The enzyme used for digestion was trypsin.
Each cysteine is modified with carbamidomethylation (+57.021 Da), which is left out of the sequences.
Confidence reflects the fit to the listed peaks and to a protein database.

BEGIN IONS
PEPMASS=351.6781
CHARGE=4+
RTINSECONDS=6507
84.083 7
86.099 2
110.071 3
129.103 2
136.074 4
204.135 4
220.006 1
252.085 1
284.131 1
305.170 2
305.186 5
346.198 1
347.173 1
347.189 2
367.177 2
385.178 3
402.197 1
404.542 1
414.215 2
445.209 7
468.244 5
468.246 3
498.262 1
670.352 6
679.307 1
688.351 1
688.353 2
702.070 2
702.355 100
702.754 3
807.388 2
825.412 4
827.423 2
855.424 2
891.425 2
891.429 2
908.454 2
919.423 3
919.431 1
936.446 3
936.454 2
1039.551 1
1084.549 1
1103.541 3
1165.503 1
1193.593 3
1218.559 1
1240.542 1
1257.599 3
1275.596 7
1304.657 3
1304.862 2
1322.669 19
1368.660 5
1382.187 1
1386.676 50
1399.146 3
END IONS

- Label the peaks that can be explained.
  204.135 (y2), 305.186 (y3), 468.246 (y4), 445.209 (y7²⁺), 1103.541 (y9), 1218.559 (y10), 1275.596 (y11), 402.197 (b4), 936.446 (b8), 367.177 (b9³⁺), 1257.599 (b11), 129.103 (y1-H2O), 688.351 (y6-CH4SO), 825.412 (y7-CH4SO), 1039.551 (y9-CH4SO), 284.131 (b3-NH3), 385.178 (b4-NH3), 498.262 (b5-NH3), 919.423 (b8-NH3), 1193.593 (b11-CH4SO), 1240.542 (b11-NH3), 908.454 (a8), 347.173 (precursor-H2O⁴⁺), 702.355 (precursor²⁺), 84.083 (imm K-NH3), 86.099 (imm L/I), 110.071 (imm H), 136.074 (imm Y)

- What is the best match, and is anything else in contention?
  1. KGDTLHM[Oxidation]HYTGK (prob. 0.98)

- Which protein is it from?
  peptidylprolyl isomerase (fkbp2.L, Q7ZYC8), residues 47 to 58 (other genes whose proteins hold it: 1).

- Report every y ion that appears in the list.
  y2, y3, y4, y7, y9, y10 and y11.

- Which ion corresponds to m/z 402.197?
  The peak at m/z 402.197 is assigned to b4, which represents the first 4 residues (KGDT), charge 1+.

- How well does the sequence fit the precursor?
  With a calculated m/z of 351.6739, the error comes to +12.1 ppm.